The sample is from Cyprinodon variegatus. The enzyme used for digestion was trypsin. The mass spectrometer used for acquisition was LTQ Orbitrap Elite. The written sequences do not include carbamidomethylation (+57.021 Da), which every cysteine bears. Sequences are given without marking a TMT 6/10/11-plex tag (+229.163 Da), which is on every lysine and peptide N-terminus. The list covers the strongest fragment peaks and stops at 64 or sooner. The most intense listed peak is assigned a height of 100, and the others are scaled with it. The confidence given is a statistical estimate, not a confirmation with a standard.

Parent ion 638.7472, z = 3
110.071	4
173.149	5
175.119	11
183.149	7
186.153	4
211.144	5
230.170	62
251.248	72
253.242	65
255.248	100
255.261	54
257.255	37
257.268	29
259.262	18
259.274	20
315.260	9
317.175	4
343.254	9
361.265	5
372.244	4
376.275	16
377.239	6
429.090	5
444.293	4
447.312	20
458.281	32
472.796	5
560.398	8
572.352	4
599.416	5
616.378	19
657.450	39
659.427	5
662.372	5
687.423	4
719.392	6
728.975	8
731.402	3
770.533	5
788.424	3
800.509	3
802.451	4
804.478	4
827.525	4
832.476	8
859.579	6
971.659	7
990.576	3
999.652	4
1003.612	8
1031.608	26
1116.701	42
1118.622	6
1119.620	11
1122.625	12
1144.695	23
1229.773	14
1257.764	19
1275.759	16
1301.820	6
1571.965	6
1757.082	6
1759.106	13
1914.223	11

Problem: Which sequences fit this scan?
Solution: IN[Deamidated]KESLLPIAK (prob. 0.99)

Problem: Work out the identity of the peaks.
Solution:
whole tag 230.17
a1 315.26
b1 343.25
y1 376.28
y2 447.31
b2 458.28
b4++ 472.80
y3 560.40
y4 657.45
int. KESL 687.42
y9++ 728.98
y5 770.53
a5 1003.61
b5 1031.61
a6 1116.70
b6 1144.70
y10 1571.97
p 1914.22

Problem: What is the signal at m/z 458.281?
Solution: The ion b2 accounts for m/z 458.281: the first 2 residues (IN), charge 1+.

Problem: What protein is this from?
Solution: UTP--glucose-1-phosphate uridylyltransferase (A0A3Q2D5E9), residues 192 to 202; it is shared, with other genes numbering 1.

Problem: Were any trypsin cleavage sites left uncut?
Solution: n = 1; after K3.